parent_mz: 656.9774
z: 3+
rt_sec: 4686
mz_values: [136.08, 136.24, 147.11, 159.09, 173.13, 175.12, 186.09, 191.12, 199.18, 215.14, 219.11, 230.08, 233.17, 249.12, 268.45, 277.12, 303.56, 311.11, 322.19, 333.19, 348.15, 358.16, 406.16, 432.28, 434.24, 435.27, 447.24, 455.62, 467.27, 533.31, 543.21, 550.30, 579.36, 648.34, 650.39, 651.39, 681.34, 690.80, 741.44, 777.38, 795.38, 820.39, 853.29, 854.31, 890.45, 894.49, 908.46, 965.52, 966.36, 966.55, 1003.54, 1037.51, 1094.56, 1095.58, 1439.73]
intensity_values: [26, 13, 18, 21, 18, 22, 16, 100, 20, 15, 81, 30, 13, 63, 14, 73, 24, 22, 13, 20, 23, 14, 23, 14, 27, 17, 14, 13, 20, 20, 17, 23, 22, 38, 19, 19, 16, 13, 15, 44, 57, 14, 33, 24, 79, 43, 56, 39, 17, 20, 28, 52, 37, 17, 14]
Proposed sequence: YM(ox)PEDSNLILEDVTWK - very high
PTMs: oxidation on M2 | Molecular formula: C88H133N19O30S | Calculated mass: 1967.9186 Da | Mass error: -4.2 ppm | Explained intensity: 25% | Cleavages seen: 10 of 15 | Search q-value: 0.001 | Precursor neutral mass: 1967.910 Da
What each peak is:
ion	m/z
imm. Y	136.08
y1	147.11
imm. W	159.09
b2	311.11
y2	333.19
LED internal	358.16
y3	434.24
y4	533.31
y5	648.34
y6	777.38
b7	853.29
y7	890.45
y8	1003.54

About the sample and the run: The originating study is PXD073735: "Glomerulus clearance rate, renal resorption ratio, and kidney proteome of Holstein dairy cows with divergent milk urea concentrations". Biological source: Bos taurus. Digestion: trypsin. Instrument used: Q Exactive HF.